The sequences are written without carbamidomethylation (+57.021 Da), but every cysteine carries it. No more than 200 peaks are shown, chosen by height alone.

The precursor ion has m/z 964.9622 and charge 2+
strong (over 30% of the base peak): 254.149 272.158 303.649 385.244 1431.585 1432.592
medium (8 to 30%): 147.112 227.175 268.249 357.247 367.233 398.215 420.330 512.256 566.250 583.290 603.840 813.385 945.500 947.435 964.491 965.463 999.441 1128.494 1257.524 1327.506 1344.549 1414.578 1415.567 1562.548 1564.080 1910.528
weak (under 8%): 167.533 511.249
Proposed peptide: GTILISSEEGETEANNHK (confident, 99%)
Mods: none
Monoisotopic mass: 1927.9123 Da
Mass error: -1.3 ppm
Backbone bonds with an ion: 12 of 17
Protein match: SUMO-activating enzyme subunit 2 (UBA2, Q9UBT2)
Position in protein: 487-504
Taxon: Homo sapiens
Precursor neutral mass: 1927.910 Da
Assignments: y(1) 147.112, y(3) 398.215, y(4) 512.256, y(5) 583.290, y(7) 813.385, y(9) 999.441, y(10) 1128.494, y(11) 1257.524, y(12) 1344.549, y(13) 1431.585, b(3) 272.158, b(4) 385.244, y(12)-NH3 1327.506, y(13)-NH3 1414.578, b(3)-H2O 254.149, b(4)-H2O 367.233, a(4) 357.247, int(IL) 227.175, y(13) isotope 1432.592

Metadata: The study covers Caenorhabditis elegans and Homo sapiens. enzyme=trypsin. Fragment spectra were generated by HCD and measured on Q Exactive HF.